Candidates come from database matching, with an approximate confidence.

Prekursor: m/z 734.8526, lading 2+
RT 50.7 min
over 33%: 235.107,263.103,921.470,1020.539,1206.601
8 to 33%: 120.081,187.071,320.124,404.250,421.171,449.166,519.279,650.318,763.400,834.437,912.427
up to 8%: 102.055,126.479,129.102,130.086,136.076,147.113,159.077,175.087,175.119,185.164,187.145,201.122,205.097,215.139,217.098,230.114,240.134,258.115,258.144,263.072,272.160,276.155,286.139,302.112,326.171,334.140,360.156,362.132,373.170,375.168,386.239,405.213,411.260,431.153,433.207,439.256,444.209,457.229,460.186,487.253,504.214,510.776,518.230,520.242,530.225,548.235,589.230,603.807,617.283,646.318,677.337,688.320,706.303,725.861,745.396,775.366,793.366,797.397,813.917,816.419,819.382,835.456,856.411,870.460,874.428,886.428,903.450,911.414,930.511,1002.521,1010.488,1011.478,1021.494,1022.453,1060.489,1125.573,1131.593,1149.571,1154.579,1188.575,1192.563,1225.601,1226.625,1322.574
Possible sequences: {"DFGEVSALMDKEK": 0.99}
Modifications: none | Chemical formula: C63H101N15O23S | Theoretical neutral mass: 1467.6915 Da | Mass error: -0.6 ppm | Share of listed intensity explained: 81% | Cleavages seen: 12 of 12 | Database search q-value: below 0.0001 | Species: Sordaria macrospora | Observed mass: 1467.691 Da
Interpreted peaks: 147.11 is y1; 276.16 is y2; 404.25 is y3; 519.28 is y4; 650.32 is y5; 763.40 is y6; 834.44 is y7; 921.47 is y8; 1020.54 is y9; 510.78 is y9++; 1149.57 is y10; 1206.60 is y11; 603.81 is y11++; 677.34 is y12++; 263.10 is b2; 320.12 is b3; 449.17 is b4; 548.24 is b5; 706.30 is b7; 819.38 is b8; 129.10 is y1-H2O; 130.09 is y1-NH3; 258.14 is y2-H2O; 386.24 is y3-H2O; 745.40 is y6-H2O; 1002.52 is y9-H2O; 302.11 is b3-H2O; 431.15 is b4-H2O; 530.23 is b5-H2O; 235.11 is a2; 421.17 is a4; 520.24 is a5; 159.08 is internal SA; 187.07 is internal GE; 205.10 is internal FG; 272.16 is internal SAL; 286.14 is internal GEV; 334.14 is internal FGE; 360.16 is internal LMD; 373.17 is internal DKE; 375.17 is internal MDK; 433.21 is internal FGEV; 504.21 is internal MDKE; 102.06 is Imm-E; 120.08 is Imm-F

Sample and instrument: Sample species: Sordaria macrospora. Recorded for this sample: strain: R19027 (wild type); genotype: wild type; genome: PRJNA391581; material: mycelium; time: 7 days; medium: BMM liquid medium; method: trypsin digestion, pH 8. Protein digestion was performed with trypsin.